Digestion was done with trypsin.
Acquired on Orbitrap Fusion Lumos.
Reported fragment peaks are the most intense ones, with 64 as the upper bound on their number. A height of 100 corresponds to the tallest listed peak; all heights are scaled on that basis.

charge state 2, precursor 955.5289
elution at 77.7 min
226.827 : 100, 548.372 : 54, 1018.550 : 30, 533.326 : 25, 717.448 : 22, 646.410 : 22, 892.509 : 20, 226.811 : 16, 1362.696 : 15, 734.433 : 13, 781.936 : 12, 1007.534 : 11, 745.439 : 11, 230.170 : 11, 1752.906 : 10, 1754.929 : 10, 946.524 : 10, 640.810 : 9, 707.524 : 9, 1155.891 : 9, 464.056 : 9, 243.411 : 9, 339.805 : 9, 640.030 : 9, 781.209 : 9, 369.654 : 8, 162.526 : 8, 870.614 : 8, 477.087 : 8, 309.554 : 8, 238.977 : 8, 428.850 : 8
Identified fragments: y2 548.372 | y4 734.433 | y6 892.509 | y7 1007.534 | b2 533.326 | b3 646.410 | b4 717.448 | b6 1018.550 | b10 1362.696 | precursor-H2O++ 946.524
Proposed peptide: [TMTpro]-LDLAWDGTGEPK[TMTpro]
Certainty: confident, 99%
Other contenders: none in contention
Calculated mass: 1909.0442 Da | Intensity explained: 43% | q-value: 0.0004 | Neutral mass: 1909.043 Da | Stretches of unproven order: L1-D2, G7-T8, G9-E10, P11-K12